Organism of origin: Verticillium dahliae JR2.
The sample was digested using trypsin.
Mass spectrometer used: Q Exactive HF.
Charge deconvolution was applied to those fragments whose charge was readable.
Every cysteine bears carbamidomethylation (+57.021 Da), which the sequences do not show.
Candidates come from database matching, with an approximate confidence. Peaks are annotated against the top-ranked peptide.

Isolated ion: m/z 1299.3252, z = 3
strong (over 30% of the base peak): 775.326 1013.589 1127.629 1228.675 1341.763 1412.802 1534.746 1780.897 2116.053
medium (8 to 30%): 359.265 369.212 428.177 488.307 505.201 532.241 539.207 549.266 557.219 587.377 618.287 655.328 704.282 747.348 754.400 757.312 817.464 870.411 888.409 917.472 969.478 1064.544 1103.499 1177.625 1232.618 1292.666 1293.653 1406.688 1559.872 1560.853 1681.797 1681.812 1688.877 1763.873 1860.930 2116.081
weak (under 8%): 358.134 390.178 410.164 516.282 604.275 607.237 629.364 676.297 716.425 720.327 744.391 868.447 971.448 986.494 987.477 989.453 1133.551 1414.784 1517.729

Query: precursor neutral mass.
3894.954 Da, from (m/z − 1.00728) × 3.

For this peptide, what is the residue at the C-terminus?
Lysine (K)

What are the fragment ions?
m/z 1228.675: y(11)
m/z 1013.589: y(9)
m/z 1341.763: y(12)
m/z 1127.629: y(10)
m/z 1780.897: b(15)
m/z 1412.802: y(13)
m/z 1534.746: b(13)
m/z 917.472: b(8)
m/z 428.177: internal-PASGD
m/z 1064.544: b(9)
m/z 1177.625: b(10)
m/z 488.307: y(4)
m/z 2116.081: y(20)
m/z 549.266: b(4)
m/z 1763.873: b(15)-NH3
m/z 817.464: y(7)
m/z 557.219: internal-PASGDE
m/z 1293.653: precursor-NH3 3+
m/z 1406.688: b(12)
m/z 587.377: y(5)
m/z 532.241: b(4)-NH3
m/z 1681.812: b(14)
m/z 655.328: internal-PVTEVE
m/z 359.265: y(3)
m/z 505.201: internal-DNQF
m/z 1559.872: y(14)
m/z 369.212: internal-PTGL
m/z 1292.666: b(11)
m/z 358.134: internal-DNQ
m/z 629.364: internal-PTGLFI
m/z 716.425: y(6)
m/z 516.282: internal-PTGLF
m/z 390.178: internal-NQF
m/z 1517.729: b(13)-NH3

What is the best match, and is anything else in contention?
1) KYEQPTGLFIDNQFVPASGDEFAITNPVTEVEVLK - 99%